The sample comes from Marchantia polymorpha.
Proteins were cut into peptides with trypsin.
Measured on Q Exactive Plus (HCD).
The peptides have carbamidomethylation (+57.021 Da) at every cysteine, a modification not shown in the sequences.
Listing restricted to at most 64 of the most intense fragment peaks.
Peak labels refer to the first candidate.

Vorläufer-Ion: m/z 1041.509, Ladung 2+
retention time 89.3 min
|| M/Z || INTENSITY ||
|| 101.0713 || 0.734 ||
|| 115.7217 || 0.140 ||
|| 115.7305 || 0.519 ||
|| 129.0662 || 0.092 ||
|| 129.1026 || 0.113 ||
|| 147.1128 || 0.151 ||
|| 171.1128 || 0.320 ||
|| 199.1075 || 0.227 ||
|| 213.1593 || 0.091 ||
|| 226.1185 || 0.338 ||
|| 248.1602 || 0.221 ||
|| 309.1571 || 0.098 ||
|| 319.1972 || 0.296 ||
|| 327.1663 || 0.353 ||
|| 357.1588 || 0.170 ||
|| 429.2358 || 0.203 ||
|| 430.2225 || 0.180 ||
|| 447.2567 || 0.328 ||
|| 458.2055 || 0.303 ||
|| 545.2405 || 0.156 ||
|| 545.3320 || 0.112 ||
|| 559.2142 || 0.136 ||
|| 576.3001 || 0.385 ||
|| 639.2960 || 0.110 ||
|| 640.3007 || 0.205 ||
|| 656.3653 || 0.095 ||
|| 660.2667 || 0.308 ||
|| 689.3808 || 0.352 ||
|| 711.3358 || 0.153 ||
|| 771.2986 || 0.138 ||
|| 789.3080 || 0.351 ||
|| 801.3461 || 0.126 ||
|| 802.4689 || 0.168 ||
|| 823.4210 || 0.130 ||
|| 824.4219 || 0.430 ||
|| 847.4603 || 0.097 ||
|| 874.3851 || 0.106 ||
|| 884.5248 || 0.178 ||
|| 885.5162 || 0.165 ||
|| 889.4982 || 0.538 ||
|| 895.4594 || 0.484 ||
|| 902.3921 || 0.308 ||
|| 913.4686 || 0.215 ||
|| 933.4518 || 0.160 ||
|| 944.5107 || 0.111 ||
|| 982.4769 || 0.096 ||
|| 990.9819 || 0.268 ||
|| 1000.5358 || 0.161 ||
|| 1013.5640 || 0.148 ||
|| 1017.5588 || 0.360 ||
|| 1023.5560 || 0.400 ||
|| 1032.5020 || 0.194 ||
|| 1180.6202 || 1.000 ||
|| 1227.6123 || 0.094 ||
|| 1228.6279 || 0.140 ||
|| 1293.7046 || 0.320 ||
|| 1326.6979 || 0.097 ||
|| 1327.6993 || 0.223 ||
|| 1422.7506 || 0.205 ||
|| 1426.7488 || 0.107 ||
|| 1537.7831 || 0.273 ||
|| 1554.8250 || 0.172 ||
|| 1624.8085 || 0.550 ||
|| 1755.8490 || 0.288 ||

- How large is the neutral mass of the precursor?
  With 1.00728 as the proton mass, (m/z − 1.00728) × 2 = 2081.003 Da.

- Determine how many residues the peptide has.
  The peptide has 18 residues.

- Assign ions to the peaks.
  147.11 = y_1 +K | 248.16 = y_2 +T | 319.20 = y_3 +A | 447.26 = y_4 +Q | 576.30 = y_5 +E | 689.38 = y_6 +L | 802.47 = y_7 +L | 889.50 = y_8 +S | 1017.56 = y_9 +Q | 1180.62 = y_10 +Y | 1293.70 = y_11 +I | 1422.75 = y_12 +E | 1537.78 = y_13 +D | 1624.81 = y_14 +S | 1755.85 = y_15 +M | 990.98 = y_17^2 +PQ | 199.11 = b_2 +TP | 327.17 = b_3 +Q | 458.21 = b_4 +M | 545.24 = b_5 +S | 660.27 = b_6 +D | 789.31 = b_7 +E | 902.39 = b_8 +I | 129.10 = y_1-H2O | 1000.54 = y_9-NH3 | 933.45 = y_16-H2O^2 | 982.48 = y_17-NH3^2 | 309.16 = b_3-H2O | 771.30 = b_7-H2O | 171.11 = a_2 | 1032.50 = precursor-H2O^2 | 226.12 = int. PQ | 357.16 = int. PQM | 559.21 = int. PQMSD | 101.07 = immonium Q

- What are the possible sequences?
  TPQMSDEIYQSLLEQATK
Confidence: 99%
Could also be: n/a

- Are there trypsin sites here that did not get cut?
  There are none.

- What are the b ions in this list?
  b2, b3, b4, b5, b6, b7 and b8.

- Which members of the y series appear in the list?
  y1, y2, y3, y4, y5, y6, y7, y8, y9, y10, y11, y12, y13, y14, y15 and y17.

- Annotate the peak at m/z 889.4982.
  The ion at m/z 889.4982 is y_8, corresponding to the last 8 residues (SLLEQATK), charge 1+.